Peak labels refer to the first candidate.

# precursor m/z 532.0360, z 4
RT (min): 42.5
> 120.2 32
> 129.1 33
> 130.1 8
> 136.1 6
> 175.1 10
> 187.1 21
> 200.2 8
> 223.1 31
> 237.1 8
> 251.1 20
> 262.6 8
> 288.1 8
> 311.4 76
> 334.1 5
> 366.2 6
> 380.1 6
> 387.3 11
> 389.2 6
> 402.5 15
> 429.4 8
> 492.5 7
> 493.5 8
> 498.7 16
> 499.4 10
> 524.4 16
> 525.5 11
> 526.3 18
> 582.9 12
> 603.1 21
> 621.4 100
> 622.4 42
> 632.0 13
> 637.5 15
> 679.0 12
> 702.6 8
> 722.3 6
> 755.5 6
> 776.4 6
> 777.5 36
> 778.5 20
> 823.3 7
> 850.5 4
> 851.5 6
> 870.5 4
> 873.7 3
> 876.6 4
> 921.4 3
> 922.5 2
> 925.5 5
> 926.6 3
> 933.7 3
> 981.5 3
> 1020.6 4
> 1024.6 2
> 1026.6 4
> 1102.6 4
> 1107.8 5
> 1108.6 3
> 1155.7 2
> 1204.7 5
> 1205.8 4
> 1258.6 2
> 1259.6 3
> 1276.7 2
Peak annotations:
y1+: 175.1
y2+: 288.1
y3+: 387.3
y4+: 524.4
y5+: 621.4
y5++: 311.4
y7+: 777.5
y8+: 876.6
y9+: 933.7
y10+: 1020.6
y11+: 1107.8
y12+: 1204.7
y12++: 603.1
y12+++: 402.5
y14++: 702.6
y17++: 823.3
y18++: 873.7
y18+++: 582.9
b2+: 251.1
b3+: 380.1
b7+: 722.3
b8+: 850.5
b9+: 921.4
a2+: 223.1
Imm-F: 120.2
y5+ 13C: 622.4
y7+ 13C: 778.5
y11+ 13C: 1108.6
Rank 1: FCETGLAKAPSSGVGVPHVLR
Est. probability: 99%
Modifications: none
Elemental formula: C94H153N27O27S
Theoretical neutral mass: 2124.1150 Da
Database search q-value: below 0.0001
From protein: Protein Shroom2 (Shroom2, A2ALU4)
Species: Mus musculus
Residues whose order the peaks leave open: F1-C2, G5-A7, G15-V16

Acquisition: The sample analysed here came from Mus musculus. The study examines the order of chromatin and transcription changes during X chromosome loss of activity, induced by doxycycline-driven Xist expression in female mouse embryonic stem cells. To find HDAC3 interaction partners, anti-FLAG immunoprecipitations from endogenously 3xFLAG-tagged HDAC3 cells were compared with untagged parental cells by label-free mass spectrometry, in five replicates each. Conditions of this sample: strain: TX1072 female embryonic stem cell line or derived clone; material: embryonic stem cell nuclear extract; extract: anti-FLAG immunoprecipitation, on-bead digest. Enzymatic digestion was performed using trypsin. MS instrument: Orbitrap Fusion | fragmentation: HCD. Low-resolution MS/MS; allow 0.5 m/z on fragment masses.